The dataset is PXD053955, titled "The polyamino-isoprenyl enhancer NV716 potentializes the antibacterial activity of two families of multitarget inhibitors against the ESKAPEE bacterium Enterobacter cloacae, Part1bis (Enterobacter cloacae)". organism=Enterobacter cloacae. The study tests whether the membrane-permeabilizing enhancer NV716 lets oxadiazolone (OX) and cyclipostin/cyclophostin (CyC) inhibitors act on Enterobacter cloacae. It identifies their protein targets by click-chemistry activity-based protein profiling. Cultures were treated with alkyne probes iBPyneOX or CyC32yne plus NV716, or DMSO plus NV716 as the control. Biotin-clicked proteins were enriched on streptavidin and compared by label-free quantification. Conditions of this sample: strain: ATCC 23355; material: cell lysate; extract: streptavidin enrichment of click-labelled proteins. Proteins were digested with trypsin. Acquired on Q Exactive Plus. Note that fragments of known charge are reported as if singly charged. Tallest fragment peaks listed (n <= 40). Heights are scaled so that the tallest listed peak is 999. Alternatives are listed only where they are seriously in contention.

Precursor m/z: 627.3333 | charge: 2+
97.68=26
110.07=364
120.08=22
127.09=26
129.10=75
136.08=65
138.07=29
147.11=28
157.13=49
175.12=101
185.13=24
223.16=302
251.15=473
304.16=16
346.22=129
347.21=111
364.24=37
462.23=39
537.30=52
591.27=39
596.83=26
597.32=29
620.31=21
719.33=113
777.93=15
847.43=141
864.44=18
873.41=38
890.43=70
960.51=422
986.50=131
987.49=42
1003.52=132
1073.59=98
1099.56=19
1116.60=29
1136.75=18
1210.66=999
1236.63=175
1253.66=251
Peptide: HLLK[Carbamyl]QEDATR - fairly confident
Monoisotopic mass: 1252.6524 Da; Mass error: -0.3 ppm; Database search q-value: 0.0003; Measured neutral mass: 1252.652 Da
Marked peaks: 110.07 [Imm-H], 175.12 [y1], 223.16 [a2], 251.15 [b2], 346.22 [b3-18], 347.21 [y3], 364.24 [b3], 462.23 [y4], 591.27 [y5], 719.33 [y6], 873.41 [y7-17], 890.43 [y7], 986.50 [y8-17], 1003.52 [y8], 1099.56 [y9-17], 1116.60 [y9], 1253.66 [precursor]